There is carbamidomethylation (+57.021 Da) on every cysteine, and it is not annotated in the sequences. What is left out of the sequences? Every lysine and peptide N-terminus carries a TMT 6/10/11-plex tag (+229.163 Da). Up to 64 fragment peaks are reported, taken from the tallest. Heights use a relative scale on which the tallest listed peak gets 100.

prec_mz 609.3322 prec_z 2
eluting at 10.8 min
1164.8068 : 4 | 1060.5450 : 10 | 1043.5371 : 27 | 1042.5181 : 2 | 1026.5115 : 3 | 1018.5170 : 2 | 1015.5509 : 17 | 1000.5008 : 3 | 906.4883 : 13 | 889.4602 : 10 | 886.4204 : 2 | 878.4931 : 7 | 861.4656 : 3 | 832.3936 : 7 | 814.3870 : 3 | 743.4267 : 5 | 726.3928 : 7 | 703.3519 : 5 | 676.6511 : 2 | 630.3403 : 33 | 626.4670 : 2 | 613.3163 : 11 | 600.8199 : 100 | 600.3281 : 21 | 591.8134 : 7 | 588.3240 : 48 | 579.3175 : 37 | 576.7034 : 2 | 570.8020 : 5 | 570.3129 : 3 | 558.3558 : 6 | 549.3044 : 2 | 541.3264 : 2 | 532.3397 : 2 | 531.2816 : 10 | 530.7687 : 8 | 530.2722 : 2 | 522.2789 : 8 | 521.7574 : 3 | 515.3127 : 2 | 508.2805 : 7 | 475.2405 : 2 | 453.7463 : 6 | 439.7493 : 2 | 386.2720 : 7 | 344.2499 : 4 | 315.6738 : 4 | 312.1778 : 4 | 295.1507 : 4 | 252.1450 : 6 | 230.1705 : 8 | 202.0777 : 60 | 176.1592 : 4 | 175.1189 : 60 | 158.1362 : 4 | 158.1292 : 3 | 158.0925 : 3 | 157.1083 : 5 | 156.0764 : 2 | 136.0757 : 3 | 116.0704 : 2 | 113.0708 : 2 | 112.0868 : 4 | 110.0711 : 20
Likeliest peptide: REDLYHR (confidence 0.99)
Calculated monoisotopic mass: 1216.6516 Da
Share of listed intensity explained: 68%
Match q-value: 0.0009
Peak identities:
110.0711 imm(H)
112.0868 imm(R-NH3)
136.0757 imm(Y)
157.1083 y1-H2O+
158.0925 y1-NH3+
175.1189 y1+
230.1705 whole tag
295.1507 y2-NH3+
312.1778 y2+
386.2720 b1+
453.7463 b5++
475.2405 y3+
515.3127 b2+
522.2789 b6++
570.3129 y4-H2O+
588.3240 y4+
600.3281 precursor-H2O++
600.8199 precursor-NH3++
613.3163 b3-NH3+
630.3403 b3+
703.3519 y5+
726.3928 b4-NH3+
743.4267 b4+
814.3870 y6-H2O+
832.3936 y6+
878.4931 a5+
889.4602 b5-NH3+
906.4883 b5+
1015.5509 a6+
1026.5115 b6-NH3+
1043.5371 b6+

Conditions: Taxonomy: Chryseobacterium sp. P567. Conditions of this sample: strain: WX1; material: cells; time: 24 h; medium: doxycycline degradation medium. Digestion of the proteins employed trypsin. Fragmentation was carried out by HCD, with Orbitrap Exploris 480 as the instrument.